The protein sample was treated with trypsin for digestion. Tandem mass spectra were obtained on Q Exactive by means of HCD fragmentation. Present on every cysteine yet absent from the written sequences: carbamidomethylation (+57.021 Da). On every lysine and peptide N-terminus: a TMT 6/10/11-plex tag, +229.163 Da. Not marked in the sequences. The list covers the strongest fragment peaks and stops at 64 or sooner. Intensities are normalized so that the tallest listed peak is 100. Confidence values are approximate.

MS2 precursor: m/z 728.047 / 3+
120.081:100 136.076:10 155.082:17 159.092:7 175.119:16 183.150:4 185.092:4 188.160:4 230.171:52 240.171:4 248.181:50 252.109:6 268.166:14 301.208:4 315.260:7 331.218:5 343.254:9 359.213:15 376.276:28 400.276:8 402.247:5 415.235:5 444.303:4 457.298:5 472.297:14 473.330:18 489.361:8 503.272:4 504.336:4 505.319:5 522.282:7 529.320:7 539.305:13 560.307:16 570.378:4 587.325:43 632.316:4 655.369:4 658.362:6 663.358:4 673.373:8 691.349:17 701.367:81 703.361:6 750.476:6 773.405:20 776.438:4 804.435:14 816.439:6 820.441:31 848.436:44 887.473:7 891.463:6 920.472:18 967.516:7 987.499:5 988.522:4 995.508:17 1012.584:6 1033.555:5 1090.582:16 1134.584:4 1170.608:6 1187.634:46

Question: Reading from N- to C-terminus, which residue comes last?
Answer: The residue is arginine (R).

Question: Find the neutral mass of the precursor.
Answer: Result 2181.119 Da; calc: (m/z − 1.00728) × 3.

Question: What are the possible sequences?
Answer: EIDNFFPGLFAYHNIR (confident, 99%)

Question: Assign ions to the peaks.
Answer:
* 120.081 = imm F
* 136.076 = imm Y
* 155.082 = PG internal
* 175.119 = y1
* 230.171 = whole tag
* 252.109 = HN internal
* 268.166 = PGL internal
* 331.218 = a1
* 359.213 = b1
* 402.247 = y3
* 415.235 = FPGL internal
* 444.303 = a2
* 472.297 = b2
* 522.282 = y4-17
* 539.305 = y4
* 587.325 = b3
* 673.373 = a4
* 701.367 = b4
* 773.405 = y6
* 820.441 = a5
* 848.436 = b5
* 920.472 = y7
* 967.516 = a6
* 995.508 = b6
* 1033.555 = y8
* 1090.582 = y9
* 1170.608 = y10-17
* 1187.634 = y10

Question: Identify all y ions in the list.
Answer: y1, y3, y4, y6, y7, y8, y9 and y10.

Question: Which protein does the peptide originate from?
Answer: Protein phosphatase Slingshot homolog 1 (SSH1, Q8WYL5), residues 344 to 359.

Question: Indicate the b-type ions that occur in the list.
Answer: b1, b2, b3, b4, b5 and b6.

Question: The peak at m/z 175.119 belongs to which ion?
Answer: The annotation at m/z 175.119 is y1, which stands for the last residue (R), charge 1+.